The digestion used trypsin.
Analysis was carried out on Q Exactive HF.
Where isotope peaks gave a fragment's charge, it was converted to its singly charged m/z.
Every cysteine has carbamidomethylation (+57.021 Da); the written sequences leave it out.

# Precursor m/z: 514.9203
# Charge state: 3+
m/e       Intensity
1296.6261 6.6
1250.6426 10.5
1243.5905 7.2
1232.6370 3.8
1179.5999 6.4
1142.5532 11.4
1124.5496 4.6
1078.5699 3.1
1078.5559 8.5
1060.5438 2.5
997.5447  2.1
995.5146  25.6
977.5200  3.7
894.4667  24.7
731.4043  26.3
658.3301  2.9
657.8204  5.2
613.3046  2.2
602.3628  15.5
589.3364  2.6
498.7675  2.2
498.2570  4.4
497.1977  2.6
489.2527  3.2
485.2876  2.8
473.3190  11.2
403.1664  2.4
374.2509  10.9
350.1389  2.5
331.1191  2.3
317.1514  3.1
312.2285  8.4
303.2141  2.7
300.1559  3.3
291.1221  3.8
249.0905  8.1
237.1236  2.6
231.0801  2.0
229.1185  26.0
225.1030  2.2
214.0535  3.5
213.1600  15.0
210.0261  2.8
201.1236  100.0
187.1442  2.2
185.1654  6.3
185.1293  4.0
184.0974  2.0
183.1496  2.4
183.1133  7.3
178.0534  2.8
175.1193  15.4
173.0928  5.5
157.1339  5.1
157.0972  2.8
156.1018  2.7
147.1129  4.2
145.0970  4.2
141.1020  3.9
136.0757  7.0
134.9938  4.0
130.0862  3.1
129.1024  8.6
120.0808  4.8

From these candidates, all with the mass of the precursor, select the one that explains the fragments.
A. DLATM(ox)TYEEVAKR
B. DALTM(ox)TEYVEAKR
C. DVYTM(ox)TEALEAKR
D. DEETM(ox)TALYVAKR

Option A. Matched ions (b and y): 14 for A, 10 for B, 3 for C and 4 for D.

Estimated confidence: almost certain, 99%
Peak identities: a2 (201.12) | y6 (731.40) | b2 (229.12) | y8 (995.51) | y7 (894.47) | y5 (602.36) | y1 (175.12) | y9 (1142.55) | y4 (473.32) | y3 (374.25) | y11-CH4SO (1250.64) | y9-CH4SO (1078.56) | internal TM(ox) (249.09) | y10 (1243.59) | imm(Y) (136.08) | y11-H2O (1296.63) | y10-CH4SO (1179.60) | internal AT (173.09) | y11++ (657.82) | internal LA-CO (157.13) | y9-H2O (1124.55) | y8++ (498.26) | internal AT-CO (145.10) | internal LA (185.13) | b3 (300.16) | y8-H2O++ (489.25) | y2 (303.21) | internal TM(ox)T (350.14) | internal TM(ox)-H2O (231.08)